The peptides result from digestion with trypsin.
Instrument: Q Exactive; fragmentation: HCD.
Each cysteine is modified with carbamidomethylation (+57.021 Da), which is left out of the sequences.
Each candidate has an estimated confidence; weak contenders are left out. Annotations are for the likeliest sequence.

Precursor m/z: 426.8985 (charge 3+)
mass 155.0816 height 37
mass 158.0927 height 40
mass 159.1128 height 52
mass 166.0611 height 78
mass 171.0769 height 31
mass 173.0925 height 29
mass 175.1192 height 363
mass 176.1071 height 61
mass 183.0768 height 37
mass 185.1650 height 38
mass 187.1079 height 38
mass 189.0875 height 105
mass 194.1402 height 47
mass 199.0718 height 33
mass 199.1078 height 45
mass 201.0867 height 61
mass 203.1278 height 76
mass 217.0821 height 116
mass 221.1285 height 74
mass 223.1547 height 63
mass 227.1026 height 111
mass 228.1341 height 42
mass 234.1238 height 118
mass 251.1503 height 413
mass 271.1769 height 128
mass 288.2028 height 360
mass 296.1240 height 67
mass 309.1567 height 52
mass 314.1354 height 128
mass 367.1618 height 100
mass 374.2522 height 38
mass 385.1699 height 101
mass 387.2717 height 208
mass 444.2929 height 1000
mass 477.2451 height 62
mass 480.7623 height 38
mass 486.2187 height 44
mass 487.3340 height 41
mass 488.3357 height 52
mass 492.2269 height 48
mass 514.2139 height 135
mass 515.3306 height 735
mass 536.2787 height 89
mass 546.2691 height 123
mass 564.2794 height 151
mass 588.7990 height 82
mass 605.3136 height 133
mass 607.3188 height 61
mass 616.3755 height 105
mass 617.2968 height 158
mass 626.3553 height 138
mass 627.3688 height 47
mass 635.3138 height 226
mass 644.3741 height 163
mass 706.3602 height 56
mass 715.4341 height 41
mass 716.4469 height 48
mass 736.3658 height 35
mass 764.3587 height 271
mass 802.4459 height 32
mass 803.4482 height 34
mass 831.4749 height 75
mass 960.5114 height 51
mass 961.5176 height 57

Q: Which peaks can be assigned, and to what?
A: 175.1192 = y1, 288.2028 = y2, 387.2717 = y3, 194.1402 = y3++, 444.2929 = y4, 515.3306 = y5, 644.3741 = y6, 802.4459 = y8, 251.1503 = b2, 477.2451 = b4, 564.2794 = b5, 635.3138 = b6, 764.3587 = b7, 158.0927 = y1-NH3, 271.1769 = y2-NH3, 546.2691 = b5-H2O, 309.1567 = b6-H2O++, 223.1547 = a2, 607.3188 = a6, 736.3658 = a7, 173.0925 = AE-CO internal, 183.0768 = AE-H2O internal, 189.0875 = ES-CO internal, 199.0718 = ES-H2O internal, 199.1078 = PE-CO internal, 201.0867 = AE internal, 217.0821 = ES internal, 227.1026 = PE internal, 228.1341 = AGV internal, 296.1240 = PES-H2O internal, 314.1354 = PES internal, 385.1699 = PESA internal, 514.2139 = PESAE internal

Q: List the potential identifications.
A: LHPESAEAGVIR (0.99)

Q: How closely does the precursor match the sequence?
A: Error in ppm: +0.7 (calculated m/z 426.8982).